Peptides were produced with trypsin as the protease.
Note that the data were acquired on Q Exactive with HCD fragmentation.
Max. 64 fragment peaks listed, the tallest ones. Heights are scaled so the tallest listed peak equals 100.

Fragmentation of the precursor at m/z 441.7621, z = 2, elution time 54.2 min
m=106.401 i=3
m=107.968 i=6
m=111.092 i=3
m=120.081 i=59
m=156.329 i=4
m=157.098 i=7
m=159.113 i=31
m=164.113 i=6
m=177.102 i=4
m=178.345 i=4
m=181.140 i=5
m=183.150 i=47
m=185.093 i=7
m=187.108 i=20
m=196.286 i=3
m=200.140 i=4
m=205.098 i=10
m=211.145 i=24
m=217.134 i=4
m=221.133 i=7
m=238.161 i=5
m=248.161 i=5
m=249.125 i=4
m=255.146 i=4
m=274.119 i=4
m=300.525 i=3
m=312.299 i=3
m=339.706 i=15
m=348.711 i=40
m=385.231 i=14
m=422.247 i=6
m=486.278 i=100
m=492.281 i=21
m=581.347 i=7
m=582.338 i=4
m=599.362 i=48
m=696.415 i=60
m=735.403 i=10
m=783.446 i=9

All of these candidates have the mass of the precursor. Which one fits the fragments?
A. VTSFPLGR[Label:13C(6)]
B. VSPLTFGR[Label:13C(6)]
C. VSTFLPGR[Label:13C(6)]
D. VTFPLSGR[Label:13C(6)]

B
The number of matched b and y ions is 3 for A, 9 for B, 6 for C and 3 for D.

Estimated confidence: 99%
Fragment assignments:
* 486.278 = y(4)
* 696.415 = y(6)
* 120.081 = imm F
* 599.362 = y(5)
* 183.150 = internal PL-CO
* 348.711 = y(6)^2
* 159.113 = a(2)
* 211.145 = internal PL
* 187.108 = b(2)
* 339.706 = y(6)-H2O^2
* 385.231 = y(3)
* 205.098 = internal FG
* 783.446 = y(7)
* 157.098 = internal SP-CO
* 581.347 = y(5)-H2O
* 185.093 = internal SP
* 221.133 = y(2)-NH3
* 164.113 = y(1)-NH3
* 181.140 = y(1)
* 238.161 = y(2)
* 177.102 = internal FG-CO
* 582.338 = y(5)-NH3
* 249.125 = internal TF